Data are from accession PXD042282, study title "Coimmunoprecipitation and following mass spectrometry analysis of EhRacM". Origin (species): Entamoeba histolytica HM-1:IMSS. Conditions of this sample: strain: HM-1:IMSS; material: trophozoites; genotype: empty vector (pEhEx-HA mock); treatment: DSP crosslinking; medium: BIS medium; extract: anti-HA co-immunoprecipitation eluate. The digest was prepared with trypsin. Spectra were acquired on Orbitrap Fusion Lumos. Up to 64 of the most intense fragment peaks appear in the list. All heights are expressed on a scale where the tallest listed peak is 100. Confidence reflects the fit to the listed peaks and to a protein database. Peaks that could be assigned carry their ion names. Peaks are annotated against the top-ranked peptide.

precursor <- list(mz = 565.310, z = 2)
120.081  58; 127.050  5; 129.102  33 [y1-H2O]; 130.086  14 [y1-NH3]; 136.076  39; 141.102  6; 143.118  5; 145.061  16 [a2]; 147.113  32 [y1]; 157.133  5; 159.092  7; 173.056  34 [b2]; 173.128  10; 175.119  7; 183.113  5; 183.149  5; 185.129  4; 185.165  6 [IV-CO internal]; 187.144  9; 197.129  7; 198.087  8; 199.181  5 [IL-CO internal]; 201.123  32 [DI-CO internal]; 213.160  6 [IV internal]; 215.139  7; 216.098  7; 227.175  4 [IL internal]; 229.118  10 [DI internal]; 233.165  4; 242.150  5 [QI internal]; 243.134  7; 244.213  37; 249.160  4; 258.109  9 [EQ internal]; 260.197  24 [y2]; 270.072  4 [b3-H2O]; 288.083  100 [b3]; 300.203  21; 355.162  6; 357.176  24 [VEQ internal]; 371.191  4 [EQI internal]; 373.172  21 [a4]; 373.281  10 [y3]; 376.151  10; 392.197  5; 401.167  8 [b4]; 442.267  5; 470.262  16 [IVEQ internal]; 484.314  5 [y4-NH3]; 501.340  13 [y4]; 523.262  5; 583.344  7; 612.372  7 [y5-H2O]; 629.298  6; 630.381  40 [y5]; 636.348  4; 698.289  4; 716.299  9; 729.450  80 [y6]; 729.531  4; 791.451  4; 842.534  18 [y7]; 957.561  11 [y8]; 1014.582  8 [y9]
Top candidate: N[+0.9840]GDIVEQILK (confidence 0.99)
Calculated monoisotopic mass: 1128.6027 Da
Share of listed intensity explained: 64%
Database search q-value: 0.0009
Protein: NADP-dependent isopropanol dehydrogenase (ADH1, P35630)
Order taken from the database: none